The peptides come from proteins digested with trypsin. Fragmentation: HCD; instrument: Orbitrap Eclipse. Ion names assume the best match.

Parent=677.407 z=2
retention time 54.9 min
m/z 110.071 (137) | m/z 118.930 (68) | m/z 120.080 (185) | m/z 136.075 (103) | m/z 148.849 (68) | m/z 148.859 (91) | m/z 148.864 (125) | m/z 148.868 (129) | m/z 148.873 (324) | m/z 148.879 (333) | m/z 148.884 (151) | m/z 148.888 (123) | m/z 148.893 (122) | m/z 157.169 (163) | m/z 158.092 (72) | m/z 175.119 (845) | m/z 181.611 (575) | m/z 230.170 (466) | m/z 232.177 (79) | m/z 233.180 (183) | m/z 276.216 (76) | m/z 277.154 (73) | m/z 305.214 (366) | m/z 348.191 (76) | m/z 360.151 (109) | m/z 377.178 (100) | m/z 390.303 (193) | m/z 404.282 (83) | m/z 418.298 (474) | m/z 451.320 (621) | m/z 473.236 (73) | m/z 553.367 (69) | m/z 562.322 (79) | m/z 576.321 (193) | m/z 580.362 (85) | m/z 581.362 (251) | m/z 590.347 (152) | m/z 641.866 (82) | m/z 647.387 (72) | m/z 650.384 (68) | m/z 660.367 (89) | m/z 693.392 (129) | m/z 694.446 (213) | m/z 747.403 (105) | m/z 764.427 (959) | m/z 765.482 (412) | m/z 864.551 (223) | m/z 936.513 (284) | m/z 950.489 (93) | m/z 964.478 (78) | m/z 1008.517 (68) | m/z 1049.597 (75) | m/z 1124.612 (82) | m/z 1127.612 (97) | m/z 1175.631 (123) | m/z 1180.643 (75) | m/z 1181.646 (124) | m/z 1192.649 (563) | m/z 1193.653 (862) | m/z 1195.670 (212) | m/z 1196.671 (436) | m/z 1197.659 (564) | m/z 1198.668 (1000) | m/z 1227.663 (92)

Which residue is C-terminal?
R (arginine).

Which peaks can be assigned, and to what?
175.119	y1
377.178	y3
660.367	y6
936.513	y8
418.298	b1
581.362	b2
694.446	b3
765.482	b4
864.551	b5
158.092	y1-NH3
360.151	y3-NH3
473.236	y4-NH3
390.303	a1
553.367	a2
348.191	YLA internal
136.075	imm. Y
305.214	tag ion

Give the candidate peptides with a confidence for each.
(+304.21)-LYLAVLSDR
Certainty: 99%
Not ruled out: none

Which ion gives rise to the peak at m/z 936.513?
Peak m/z 936.513 -> y8: the last 8 residues (YLAVLSDR), charge 1+.